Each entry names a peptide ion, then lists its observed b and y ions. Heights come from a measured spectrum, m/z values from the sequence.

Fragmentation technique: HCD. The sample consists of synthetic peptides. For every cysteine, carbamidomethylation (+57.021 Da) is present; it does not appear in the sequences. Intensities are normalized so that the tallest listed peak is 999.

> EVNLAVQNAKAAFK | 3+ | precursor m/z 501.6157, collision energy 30
147.113	190	y1
183.113	569	y3^2
229.118	120	b2
294.181	100	y2
343.161	100	b3
365.218	60	y3
375.219	50	y7^2
436.255	130	y4
439.248	350	y8^2
456.245	40	b4
488.782	649	y9^2
524.301	999	y10^2
564.350	100	y5
580.843	280	y11^2
635.388	220	y6
637.864	300	y12^2
749.430	390	y7
754.409	60	b7
877.489	340	y8
976.557	170	y9
1047.595	160	y10

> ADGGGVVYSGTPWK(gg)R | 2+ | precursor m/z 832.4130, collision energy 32
175.119	90	y1
187.071	20	b2
244.093	30	b3
301.114	10	b4
358.136	70	b5
417.257	40	y2
457.204	200	b6
556.273	70	b7
603.336	20	y3
700.389	380	y4
801.437	90	y5
858.458	320	y6
945.490	589	y7
1108.553	999	y8
1207.622	679	y9
1306.690	50	y10

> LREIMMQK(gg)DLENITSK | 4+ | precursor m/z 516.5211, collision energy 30
147.113	220	y1
224.642	20	y4^2
234.145	270	y2
256.663	20	b4^2
270.192	40	b2
281.663	20	y5^2
322.183	30	b5^2
335.193	699	y3
382.204	20	b8^3
387.704	30	b6^2
387.875	20	y9^3
399.235	180	b3
448.277	170	y4
501.255	20	b11^3
512.319	869	b4
562.320	450	y5
572.802	90	b8^2
581.309	280	y9^2
630.315	160	b9^2
643.360	999	b5
645.338	210	y10^2
686.857	60	b10^2
691.362	210	y6
710.859	190	y11^2
751.379	90	b11^2
774.400	260	b6
776.379	70	y12^2
804.446	180	y7
808.400	100	b12^2
902.459	180	b7
919.473	240	y8
1144.597	30	b8
1161.611	50	y9

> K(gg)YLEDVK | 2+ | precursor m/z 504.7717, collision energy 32
147.113	410	y1
246.181	999	y2
361.208	110	y3
406.208	130	b2
490.251	170	y4
519.293	140	b3
603.335	569	y5
648.335	40	b4
763.362	230	b5
766.398	370	y6
862.430	40	b6

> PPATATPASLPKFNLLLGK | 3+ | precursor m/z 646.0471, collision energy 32
147.113	290	y1
195.113	90	b2
204.134	989	y2
266.150	130	b3
317.218	579	y3
367.198	160	b4
430.302	120	y4
438.235	160	b5
466.800	80	y8^2
515.326	999	y9^2
539.282	669	b6
543.386	80	y5
571.868	70	y10^2
615.384	60	y11^2
657.429	120	y6
697.377	200	b14^2
699.429	470	y13^2
707.372	300	b8
749.953	140	y14^2
753.919	100	b15^2
785.472	100	y15^2
794.404	549	b9
804.498	450	y7
810.461	110	b16^2
835.996	290	y16^2
867.003	40	b17^2
871.514	220	y17^2
907.488	589	b10
920.041	220	y18^2
932.593	170	y8
1029.646	879	y9
1142.730	40	y10
1229.762	50	y11
1300.799	30	y12
1397.851	190	y13
1498.899	10	y14

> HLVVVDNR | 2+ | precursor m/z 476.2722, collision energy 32
175.119	100	y1
251.150	719	b2
289.162	999	y2
350.219	130	b3
404.189	100	y3
449.287	70	b4
503.257	90	y4
548.355	20	b5
602.326	250	y5
663.382	60	b6
701.394	889	y6
814.478	390	y7